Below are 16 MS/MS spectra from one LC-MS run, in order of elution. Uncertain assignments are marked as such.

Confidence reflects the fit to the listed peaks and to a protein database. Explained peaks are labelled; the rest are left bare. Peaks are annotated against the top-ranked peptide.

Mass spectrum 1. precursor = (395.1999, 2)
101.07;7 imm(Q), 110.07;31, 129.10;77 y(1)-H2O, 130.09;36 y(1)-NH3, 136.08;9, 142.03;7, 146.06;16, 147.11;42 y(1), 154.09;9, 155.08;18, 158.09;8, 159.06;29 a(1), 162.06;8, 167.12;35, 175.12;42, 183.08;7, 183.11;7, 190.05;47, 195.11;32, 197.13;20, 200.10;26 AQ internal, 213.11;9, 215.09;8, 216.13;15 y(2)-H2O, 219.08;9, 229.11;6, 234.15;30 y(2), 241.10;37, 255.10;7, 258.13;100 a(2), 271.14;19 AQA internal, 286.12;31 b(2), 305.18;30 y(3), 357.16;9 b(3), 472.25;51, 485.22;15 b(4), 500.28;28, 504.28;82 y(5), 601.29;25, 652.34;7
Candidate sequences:
  (+26)-C(cam)VAQASK	good
Precursor error: +0.2 ppm

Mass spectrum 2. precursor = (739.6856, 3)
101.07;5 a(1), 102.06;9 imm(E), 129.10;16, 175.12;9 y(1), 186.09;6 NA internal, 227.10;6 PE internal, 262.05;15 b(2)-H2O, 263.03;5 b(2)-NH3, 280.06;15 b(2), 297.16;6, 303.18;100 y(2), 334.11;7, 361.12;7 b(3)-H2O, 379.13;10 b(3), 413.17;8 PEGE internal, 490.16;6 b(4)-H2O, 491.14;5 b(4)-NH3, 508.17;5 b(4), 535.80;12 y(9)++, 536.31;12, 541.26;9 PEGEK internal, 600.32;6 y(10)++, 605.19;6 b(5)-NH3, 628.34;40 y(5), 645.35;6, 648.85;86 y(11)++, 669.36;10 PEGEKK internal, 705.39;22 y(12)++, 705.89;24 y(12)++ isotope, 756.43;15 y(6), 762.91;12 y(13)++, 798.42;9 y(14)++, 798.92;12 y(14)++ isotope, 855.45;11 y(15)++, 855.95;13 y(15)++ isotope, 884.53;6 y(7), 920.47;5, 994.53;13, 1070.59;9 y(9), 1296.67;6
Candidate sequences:
  QC(triox)VENADLPEGEKKPIDQR	good
Elemental formula: C90H149N27O36S
Precursor error: -1.3 ppm

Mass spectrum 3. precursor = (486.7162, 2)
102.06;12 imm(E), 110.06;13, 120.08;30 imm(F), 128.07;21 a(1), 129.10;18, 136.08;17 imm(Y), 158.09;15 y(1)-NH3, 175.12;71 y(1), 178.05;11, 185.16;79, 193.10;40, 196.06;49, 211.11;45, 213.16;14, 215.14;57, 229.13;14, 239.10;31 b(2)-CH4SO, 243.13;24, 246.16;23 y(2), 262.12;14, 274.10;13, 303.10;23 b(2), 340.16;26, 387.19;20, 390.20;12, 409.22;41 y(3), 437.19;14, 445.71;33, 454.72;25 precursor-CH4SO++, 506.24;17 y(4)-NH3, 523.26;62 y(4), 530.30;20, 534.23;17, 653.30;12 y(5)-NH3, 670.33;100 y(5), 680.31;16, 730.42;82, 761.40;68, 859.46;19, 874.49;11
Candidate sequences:
  (+26)-EM(ox)FNYAR	good
Precursor error: +0.8 ppm

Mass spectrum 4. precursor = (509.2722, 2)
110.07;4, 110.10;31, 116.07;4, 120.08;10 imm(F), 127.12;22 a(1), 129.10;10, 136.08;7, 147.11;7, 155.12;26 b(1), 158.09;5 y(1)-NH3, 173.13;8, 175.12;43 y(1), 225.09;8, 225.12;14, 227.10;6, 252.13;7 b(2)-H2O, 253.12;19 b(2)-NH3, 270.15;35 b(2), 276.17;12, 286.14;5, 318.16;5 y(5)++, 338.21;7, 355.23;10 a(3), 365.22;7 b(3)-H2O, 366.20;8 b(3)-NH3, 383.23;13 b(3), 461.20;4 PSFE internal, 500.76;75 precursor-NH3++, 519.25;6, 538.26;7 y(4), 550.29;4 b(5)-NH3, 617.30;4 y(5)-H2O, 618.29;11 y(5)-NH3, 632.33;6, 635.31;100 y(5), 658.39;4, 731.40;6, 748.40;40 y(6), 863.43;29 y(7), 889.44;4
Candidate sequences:
  (+26)-KDIPSFER	good
Precursor error: +0.7 ppm

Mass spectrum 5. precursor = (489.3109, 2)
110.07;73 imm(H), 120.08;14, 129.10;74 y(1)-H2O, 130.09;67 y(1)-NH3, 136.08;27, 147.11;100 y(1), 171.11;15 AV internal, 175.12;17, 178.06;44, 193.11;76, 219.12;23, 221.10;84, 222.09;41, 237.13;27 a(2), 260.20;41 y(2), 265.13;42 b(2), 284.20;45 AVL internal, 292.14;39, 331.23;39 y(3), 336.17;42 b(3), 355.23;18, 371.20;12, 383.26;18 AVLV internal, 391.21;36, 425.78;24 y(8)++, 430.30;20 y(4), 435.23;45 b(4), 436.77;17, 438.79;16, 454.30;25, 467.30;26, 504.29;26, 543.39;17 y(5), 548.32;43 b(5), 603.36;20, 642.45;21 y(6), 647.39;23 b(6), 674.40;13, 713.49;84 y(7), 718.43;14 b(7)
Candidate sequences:
  (+26)-THAVLVALK	good
Precursor error: +0.3 ppm

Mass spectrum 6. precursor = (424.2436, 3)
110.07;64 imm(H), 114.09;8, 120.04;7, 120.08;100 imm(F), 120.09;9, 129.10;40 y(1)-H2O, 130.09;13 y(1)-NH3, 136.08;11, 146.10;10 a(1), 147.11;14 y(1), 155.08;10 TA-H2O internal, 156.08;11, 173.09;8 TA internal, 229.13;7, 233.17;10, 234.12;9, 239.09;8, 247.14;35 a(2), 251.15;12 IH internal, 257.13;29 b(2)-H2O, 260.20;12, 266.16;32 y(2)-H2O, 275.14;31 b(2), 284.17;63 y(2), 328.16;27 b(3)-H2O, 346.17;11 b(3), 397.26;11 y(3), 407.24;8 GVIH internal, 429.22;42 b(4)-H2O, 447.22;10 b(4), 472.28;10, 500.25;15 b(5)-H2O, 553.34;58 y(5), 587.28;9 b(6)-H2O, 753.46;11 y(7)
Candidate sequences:
  (+26)-FTATASLGVIHK	good
Precursor error: +0.7 ppm

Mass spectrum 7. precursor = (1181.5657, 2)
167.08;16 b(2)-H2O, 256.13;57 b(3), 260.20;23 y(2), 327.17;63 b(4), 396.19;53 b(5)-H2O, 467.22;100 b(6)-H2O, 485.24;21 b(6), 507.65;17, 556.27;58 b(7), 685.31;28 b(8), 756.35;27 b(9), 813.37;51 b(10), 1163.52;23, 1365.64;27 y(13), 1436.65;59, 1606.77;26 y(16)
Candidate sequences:
  (ac)-AAAASAAEAGIATTGTEDSDDALLK	tentative

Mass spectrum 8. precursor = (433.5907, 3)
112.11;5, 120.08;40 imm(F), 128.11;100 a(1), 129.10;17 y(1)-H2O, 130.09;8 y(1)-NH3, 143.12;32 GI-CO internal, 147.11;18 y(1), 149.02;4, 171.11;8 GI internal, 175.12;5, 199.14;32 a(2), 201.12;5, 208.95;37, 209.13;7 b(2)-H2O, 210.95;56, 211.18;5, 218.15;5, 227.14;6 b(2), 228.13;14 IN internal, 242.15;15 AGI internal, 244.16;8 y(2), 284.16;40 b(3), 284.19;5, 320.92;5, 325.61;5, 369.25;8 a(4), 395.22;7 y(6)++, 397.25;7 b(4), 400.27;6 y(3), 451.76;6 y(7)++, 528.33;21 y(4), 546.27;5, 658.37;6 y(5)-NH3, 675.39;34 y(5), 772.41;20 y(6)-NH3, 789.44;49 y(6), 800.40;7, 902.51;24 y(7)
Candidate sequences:
  (ac)-LAGIINFQRPK	good
Elemental formula: C60H99N17O15
Precursor error: -0.3 ppm

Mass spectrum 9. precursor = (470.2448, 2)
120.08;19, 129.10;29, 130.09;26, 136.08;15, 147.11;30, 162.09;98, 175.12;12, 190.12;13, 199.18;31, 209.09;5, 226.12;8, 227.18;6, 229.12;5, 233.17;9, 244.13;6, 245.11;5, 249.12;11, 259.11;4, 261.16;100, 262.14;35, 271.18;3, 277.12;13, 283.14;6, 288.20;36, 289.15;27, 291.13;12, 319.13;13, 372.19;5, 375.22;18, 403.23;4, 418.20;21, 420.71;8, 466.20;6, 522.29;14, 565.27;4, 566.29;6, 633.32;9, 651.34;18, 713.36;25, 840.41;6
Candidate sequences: no reliable match

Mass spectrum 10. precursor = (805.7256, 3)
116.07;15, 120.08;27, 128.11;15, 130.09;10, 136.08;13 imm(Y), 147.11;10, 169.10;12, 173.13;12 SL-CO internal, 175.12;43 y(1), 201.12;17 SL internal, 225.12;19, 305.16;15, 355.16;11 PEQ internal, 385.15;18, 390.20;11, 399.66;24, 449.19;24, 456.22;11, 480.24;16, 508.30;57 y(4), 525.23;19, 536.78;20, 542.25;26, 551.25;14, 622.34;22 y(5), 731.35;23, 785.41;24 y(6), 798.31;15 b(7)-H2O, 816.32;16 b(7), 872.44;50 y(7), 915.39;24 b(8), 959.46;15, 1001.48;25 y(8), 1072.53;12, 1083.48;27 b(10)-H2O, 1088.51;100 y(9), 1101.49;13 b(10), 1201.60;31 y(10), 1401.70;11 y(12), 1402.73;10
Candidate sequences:
  TPEQC(cam)P(ox)SVVSLLSESYNPHVR	tentative
  TP(ox)EQC(cam)PSVVSLLSESYNPHVR	speculative
Localization is not certain.

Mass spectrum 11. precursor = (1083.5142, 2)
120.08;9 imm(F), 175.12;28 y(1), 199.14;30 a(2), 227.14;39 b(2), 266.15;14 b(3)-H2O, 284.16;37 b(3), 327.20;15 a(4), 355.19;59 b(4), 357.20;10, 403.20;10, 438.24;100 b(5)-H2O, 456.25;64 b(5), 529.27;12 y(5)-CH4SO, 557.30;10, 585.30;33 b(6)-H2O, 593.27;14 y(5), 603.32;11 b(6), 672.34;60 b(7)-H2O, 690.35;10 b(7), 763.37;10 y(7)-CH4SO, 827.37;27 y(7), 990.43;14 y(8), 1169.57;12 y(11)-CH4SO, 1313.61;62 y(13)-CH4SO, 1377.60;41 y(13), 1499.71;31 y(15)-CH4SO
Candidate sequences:
  (+26)-ISGATFSVGSGSVYAYGVM(ox)DR	good
Precursor error: +1.8 ppm

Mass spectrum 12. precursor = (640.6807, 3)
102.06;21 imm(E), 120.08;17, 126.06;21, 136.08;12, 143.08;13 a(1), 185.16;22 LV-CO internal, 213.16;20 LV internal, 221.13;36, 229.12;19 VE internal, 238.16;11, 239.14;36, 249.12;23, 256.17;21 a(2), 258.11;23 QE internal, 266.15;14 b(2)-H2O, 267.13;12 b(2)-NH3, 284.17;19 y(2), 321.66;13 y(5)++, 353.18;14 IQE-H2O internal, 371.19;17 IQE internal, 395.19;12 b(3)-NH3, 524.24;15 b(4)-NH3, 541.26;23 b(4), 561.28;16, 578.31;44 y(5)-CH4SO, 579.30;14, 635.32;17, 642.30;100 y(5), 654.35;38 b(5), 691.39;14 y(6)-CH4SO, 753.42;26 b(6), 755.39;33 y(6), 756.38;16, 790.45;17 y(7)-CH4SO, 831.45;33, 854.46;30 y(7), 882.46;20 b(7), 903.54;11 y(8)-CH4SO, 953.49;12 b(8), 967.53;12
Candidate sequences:
  (ac)-QIQELVEAIVLPM(ox)NHK	fair

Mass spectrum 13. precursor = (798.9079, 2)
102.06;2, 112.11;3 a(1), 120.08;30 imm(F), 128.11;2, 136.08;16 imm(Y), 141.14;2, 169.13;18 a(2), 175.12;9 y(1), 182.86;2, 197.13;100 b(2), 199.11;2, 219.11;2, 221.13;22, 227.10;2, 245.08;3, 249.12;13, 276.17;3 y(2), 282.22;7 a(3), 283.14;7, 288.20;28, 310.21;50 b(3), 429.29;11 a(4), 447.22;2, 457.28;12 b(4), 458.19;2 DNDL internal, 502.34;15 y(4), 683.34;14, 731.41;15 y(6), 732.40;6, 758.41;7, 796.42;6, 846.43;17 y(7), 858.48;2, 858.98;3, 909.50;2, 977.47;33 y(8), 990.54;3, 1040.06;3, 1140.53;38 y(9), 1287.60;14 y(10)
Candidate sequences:
  (+26)-IGLFYMDNDLITR	good
Precursor error: -0.3 ppm

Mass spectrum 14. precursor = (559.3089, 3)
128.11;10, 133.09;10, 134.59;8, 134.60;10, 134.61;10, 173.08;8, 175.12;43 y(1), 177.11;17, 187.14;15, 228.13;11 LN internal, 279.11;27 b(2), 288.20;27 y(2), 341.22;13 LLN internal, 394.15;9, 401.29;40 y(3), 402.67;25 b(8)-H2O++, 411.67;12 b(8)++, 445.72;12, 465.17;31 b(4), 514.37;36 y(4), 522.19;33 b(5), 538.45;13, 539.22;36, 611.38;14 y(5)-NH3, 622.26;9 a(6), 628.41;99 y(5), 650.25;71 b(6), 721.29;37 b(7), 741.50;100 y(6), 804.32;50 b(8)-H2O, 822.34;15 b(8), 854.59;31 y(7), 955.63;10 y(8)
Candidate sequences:
  (+26)-HDADGQATLLNLLLR	fair

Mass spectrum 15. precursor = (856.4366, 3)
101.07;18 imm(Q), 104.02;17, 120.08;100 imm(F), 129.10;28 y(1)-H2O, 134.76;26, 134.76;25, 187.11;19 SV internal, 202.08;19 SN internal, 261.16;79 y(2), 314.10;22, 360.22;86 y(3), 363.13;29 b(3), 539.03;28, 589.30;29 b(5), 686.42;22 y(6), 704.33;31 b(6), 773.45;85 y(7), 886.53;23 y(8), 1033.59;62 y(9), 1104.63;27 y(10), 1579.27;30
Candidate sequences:
  M(diox)AQLLDLSVDESEAFLSNLVVNK	tentative

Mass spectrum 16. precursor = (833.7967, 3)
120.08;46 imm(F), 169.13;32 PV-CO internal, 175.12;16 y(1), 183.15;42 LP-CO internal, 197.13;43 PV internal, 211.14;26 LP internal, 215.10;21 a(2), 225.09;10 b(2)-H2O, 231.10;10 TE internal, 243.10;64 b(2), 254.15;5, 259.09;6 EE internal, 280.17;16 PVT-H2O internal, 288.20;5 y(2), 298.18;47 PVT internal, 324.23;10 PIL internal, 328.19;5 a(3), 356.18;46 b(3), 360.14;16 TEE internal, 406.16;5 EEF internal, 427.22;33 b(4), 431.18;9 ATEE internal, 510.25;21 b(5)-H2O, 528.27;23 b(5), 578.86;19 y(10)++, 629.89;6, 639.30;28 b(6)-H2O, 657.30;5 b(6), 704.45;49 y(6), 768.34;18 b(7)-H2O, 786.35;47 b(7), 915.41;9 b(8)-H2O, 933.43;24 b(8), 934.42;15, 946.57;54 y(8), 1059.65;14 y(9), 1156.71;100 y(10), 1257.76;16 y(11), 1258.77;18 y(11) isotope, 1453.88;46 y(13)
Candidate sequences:
  (ac)-AELATEEFLPVTPILEGFVILR	good
Elemental formula: C118H187N25O34
Precursor error: +0.4 ppm

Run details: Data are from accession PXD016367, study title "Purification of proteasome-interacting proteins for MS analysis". This sample is of Homo sapiens origin. Sample details: strain: HCT116; material: cells; genotype: PSMD6-EGFP-3xFLAG knock-in (homozygous); treatment: formaldehyde cross-linking 0.2%; extract: anti-FLAG pull-down, FLAG peptide elution. Proteins were cut into peptides with trypsin. Instrument and fragmentation method: Q Exactive, HCD.